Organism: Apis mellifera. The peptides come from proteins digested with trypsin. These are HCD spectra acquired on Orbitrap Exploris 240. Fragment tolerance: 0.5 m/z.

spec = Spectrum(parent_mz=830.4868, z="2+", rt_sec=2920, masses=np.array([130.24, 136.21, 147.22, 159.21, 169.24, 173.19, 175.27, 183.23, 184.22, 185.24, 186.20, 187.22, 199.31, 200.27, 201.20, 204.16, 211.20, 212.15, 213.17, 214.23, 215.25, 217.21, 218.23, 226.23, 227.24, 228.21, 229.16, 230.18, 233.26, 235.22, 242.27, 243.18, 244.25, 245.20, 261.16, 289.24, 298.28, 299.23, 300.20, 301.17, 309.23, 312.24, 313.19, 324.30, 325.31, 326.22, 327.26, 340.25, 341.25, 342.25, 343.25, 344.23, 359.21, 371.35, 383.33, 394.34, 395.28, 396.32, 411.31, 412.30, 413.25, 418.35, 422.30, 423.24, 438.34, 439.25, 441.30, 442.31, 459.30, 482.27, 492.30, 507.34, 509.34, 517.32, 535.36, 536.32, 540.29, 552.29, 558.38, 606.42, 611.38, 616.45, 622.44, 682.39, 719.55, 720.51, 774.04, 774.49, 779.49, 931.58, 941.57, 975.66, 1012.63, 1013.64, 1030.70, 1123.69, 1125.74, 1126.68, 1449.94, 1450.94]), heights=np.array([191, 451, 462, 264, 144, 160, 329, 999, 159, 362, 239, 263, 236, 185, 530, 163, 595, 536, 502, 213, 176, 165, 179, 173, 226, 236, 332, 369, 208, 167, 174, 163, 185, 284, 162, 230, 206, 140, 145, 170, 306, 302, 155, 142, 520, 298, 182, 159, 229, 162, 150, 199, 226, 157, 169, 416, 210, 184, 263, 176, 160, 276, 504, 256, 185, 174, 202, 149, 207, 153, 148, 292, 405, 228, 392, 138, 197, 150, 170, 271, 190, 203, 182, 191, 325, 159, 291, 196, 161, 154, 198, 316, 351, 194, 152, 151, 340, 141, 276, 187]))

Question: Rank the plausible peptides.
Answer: LPPNIIAIPDVVEAAK (confident, 99%)

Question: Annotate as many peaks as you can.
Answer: 147.22 [y1] | 183.23 [a2] | 201.20 [y2-NH3] | 211.20 [b2] | 218.23 [y2] | 289.24 [y3] | 394.34 [a4] | 418.35 [y4] | 422.30 [b4] | 507.34 [a5] | 517.32 [y5] | 535.36 [b5] | 536.32 [b5 13C] | 616.45 [y6] | 719.55 [b7] | 720.51 [b7 13C] | 774.04 [y15^2+] | 941.57 [y9] | 1012.63 [y10] | 1013.64 [y10 13C] | 1125.74 [y11] | 1449.94 [y14] | 1450.94 [y14 13C]